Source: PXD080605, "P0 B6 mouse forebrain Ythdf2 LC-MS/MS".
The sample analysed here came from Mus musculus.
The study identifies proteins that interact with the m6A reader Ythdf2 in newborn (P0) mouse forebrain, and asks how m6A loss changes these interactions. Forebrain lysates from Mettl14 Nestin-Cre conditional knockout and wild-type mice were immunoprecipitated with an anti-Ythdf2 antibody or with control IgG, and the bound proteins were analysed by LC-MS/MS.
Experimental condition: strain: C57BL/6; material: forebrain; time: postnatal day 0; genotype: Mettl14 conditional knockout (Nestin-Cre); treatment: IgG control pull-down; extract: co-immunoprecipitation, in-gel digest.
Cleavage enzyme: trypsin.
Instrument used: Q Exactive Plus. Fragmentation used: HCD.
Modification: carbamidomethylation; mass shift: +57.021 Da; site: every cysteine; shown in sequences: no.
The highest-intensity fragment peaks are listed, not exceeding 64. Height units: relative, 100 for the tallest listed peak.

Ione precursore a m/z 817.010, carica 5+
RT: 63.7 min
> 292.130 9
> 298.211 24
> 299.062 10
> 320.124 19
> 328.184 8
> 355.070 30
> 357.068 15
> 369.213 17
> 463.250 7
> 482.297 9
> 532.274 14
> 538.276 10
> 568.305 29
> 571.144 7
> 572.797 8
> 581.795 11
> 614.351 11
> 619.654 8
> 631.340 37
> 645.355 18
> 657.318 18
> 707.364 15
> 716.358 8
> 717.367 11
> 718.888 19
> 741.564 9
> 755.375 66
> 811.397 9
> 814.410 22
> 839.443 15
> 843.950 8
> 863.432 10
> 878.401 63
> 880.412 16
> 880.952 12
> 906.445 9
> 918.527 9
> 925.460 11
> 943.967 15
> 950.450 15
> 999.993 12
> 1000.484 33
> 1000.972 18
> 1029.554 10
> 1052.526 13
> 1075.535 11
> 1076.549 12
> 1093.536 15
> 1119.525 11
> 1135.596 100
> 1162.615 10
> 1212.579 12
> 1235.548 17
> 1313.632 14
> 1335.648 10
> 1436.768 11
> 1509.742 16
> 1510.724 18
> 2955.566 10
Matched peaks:
| m/z | ion |
|---|---|
| 463.250 | y4 |
| 532.274 | b5 |
| 631.340 | y6 |
| 657.318 | y12 2+ |
| 755.375 | y14 2+ |
| 839.443 | y8 |
| 906.445 | y17 2+ |
| 1000.484 | y19 2+ |
| 1093.536 | y21 2+ |
| 1135.596 | b22 2+ |
| 1212.579 | y11 |
| 1313.632 | y12 |
| 1509.742 | y14 |
Possible identities:
- TFPSVRQSSGLYSLSSVVSVTSSSQPVTCNVAHPATNTK (highly likely)
PTMs: only the fixed ones; Calculated monoisotopic mass: 4080.0222 Da; Explained intensity: 35%; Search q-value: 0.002; Neutral mass: 4080.014 Da; Order not shown by the fragments: T1-V5, R6-V18, S19-V20, T21-S22, S23-Q25, P26-V27, C29-V31, A32-H33, P34-A35, T36-K39